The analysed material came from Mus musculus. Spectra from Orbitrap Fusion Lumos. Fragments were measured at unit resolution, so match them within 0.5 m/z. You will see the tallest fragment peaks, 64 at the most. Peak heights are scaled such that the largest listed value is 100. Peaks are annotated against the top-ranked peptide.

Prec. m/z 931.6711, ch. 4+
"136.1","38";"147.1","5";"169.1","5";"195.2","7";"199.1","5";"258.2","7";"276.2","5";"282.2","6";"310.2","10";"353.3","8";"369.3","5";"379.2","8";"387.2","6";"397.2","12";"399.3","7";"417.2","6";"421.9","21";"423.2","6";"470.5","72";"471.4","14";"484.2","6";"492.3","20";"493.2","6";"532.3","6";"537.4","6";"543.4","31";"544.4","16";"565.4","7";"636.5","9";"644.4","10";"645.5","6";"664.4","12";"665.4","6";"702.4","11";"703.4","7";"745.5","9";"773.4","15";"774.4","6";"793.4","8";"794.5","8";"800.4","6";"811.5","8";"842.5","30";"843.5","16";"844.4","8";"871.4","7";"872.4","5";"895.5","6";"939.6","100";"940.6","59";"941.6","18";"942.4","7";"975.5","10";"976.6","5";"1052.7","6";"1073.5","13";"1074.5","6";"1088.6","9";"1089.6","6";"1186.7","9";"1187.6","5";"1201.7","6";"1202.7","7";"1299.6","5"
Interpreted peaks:
m/z 147.1: y1 +K
m/z 276.2: y2 +E
m/z 543.4: y5 +PAV
m/z 644.4: y6 +T
m/z 745.5: y7 +T
m/z 842.5: y8 +P
m/z 421.9: y8++
m/z 939.6: y9 +P
m/z 470.5: y9++
m/z 1052.7: y10 +L
m/z 195.2: b2 +GH
m/z 310.2: b3 +D
m/z 800.4: b7
m/z 871.4: b8 +A
m/z 1073.5: b10 +SD
m/z 537.4: b10++
m/z 1186.7: b11 +I
m/z 1299.6: b12 +L
m/z 258.2: y2-H2O
m/z 492.3: b5-H3PO4
m/z 702.4: b7-H3PO4
m/z 773.4: b8-H3PO4
m/z 387.2: b8-H3PO4++
m/z 975.5: b10-H3PO4
m/z 1088.6: b11-H3PO4
m/z 1201.7: b12-H3PO4
m/z 282.2: a3
m/z 136.1: imm Y
m/z 493.2: b5-H3PO4 isotope
m/z 774.4: b8-H3PO4 isotope
m/z 843.5: y8 isotope
m/z 940.6: y9 isotope
m/z 976.6: b10-H3PO4 isotope
m/z 1074.5: b10 isotope
m/z 1089.6: b11-H3PO4 isotope
m/z 1187.6: b11 isotope
Proposed peptide: GHDLS[Phospho]PLASDILTNTSGSMDEGDDYLPPTTPAVEK
Conf.: 98%
PTMs: phosphorylation on S5; Elemental formula: C155H244N39O63PS; Calculated mass: 3722.6546 Da; Intensity explained: 72%; Cleavages seen: 15 of 34; Protein's organism: Mus musculus